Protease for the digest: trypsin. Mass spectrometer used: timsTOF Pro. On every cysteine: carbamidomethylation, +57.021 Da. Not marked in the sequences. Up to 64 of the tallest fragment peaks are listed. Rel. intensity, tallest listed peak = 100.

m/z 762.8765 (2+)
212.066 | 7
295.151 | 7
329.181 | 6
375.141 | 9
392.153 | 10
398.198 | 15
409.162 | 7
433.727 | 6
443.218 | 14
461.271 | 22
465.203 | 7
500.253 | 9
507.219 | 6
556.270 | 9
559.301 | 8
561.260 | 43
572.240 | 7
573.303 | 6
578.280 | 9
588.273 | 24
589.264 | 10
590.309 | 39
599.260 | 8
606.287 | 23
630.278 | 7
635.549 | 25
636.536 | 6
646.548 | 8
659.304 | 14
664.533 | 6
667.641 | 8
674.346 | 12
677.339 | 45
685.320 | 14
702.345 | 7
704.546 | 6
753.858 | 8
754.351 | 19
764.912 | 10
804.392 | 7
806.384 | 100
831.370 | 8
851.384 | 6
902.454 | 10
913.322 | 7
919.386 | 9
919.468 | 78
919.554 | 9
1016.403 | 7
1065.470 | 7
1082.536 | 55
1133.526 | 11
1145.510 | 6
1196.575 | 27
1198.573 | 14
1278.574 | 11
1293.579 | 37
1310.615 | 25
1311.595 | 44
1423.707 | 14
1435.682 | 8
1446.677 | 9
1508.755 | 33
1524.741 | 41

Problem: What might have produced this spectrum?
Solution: TLNNYIESESLNK
Match probability: 0.99

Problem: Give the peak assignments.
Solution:
329.181: b(3)
392.153: internal NNY
443.218: b(4)
461.271: y(4)
588.273: b(5)-H2O
589.264: b(5)-NH3
590.309: y(5)
606.287: b(5)
677.339: y(6)
702.345: b(6)-NH3
806.384: y(7)
902.454: y(8)-NH3
919.468: y(8)
1082.536: y(9)
1196.575: y(10)
1293.579: y(11)-NH3
1310.615: y(11)
1423.707: y(12)
1524.741: precursor

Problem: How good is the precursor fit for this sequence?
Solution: Compared with the calculated m/z (762.8807), the error amounts to -5.4 ppm.

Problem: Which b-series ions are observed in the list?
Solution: b3, b4 and b5.